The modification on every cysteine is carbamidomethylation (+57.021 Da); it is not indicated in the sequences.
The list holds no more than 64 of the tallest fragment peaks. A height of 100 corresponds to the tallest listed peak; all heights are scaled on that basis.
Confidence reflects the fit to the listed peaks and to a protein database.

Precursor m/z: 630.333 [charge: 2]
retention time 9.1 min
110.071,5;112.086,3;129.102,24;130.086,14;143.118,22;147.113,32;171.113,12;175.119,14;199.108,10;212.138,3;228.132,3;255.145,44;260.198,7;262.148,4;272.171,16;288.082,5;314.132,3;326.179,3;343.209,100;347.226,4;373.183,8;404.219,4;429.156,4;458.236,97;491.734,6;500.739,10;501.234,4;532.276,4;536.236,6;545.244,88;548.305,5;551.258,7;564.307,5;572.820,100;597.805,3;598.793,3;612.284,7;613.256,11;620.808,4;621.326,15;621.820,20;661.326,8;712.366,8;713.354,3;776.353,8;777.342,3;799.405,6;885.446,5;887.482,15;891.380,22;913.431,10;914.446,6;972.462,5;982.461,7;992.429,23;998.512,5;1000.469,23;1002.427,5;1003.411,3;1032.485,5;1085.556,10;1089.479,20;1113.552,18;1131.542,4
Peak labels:
147.113 y1
260.198 y2
347.226 y3
548.305 y5
887.482 y8
572.820 y10++
373.183 b3
712.366 b6
913.431 b8
1000.469 b9
500.739 b9++
1113.552 b10
129.102 y1-H2O
130.086 y1-NH3
564.307 y10-NH3++
982.461 b9-H2O
491.734 b9-H2O++
885.446 a8
1085.556 a10
621.326 parent-H2O++
621.820 parent-NH3++
112.086 imm R-NH3
Best candidate: DTRPLESNSLK - 99%
Elemental formula: C52H90N16O20
Calculated monoisotopic mass: 1258.6517 Da
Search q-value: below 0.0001
Precursor neutral mass: 1258.651 Da
Likely also present: GIPTDDEQATGR [z=2] - b2 171.113, y1 175.119, y6 661.326, y7 776.353, y8 891.380, y9 992.429, y10 1089.479

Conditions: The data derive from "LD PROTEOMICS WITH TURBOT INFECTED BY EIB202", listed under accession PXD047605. The specimen is from Scophthalmus maximus. The sample: material: liver lipid droplets; time: 48 hours post-injection; treatment: PBS injection (control). enzyme=trypsin. Instrument and fragmentation method: Q Exactive HF, HCD.